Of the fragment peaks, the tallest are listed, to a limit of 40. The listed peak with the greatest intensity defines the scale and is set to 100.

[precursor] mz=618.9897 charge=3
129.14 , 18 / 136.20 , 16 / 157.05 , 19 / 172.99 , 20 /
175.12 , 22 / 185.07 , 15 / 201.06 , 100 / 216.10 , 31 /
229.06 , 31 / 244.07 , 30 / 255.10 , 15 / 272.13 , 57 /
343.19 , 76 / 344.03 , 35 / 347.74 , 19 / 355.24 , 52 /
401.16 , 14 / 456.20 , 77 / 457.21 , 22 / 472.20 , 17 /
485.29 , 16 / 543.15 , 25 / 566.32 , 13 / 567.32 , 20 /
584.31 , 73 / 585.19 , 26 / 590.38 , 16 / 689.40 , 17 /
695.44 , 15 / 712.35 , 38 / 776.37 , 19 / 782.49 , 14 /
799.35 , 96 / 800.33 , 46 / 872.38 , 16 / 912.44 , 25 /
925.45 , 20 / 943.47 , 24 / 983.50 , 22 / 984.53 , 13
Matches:
  DLDQASLEAISQQLAPR	very strong, 99%
PTMs: none; Elemental formula: C78H131N23O29; Monoisotopic mass: 1853.9483 Da; Share of listed intensity explained: 70%; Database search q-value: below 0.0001
Fragment matches:
157.05 → y1-H2O
175.12 → y1
201.06 → a2
229.06 → b2
255.10 → y2-NH3
272.13 → y2
343.19 → y3
456.20 → y4
457.21 → y4 M+1
472.20 → b4 or b9++
543.15 → b5
566.32 → y5-H2O
567.32 → y5-NH3
584.31 → y5
585.19 → y5 M+1
712.35 → y6
799.35 → y7
800.33 → y7 M+1
872.38 → b8
912.44 → y8
943.47 → b9
983.50 → y9
984.53 → y9 M+1

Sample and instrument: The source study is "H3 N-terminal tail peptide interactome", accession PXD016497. Source organism: Xenopus laevis. Sample conditions: material: egg extract; extract: biotinylated H3.3 N-terminal tail peptide pull-down, streptavidin beads. The peptides come from proteins digested with trypsin. Instrument = Orbitrap Fusion; fragmentation = HCD. Fragments were measured at unit resolution, so match them within 0.5 m/z.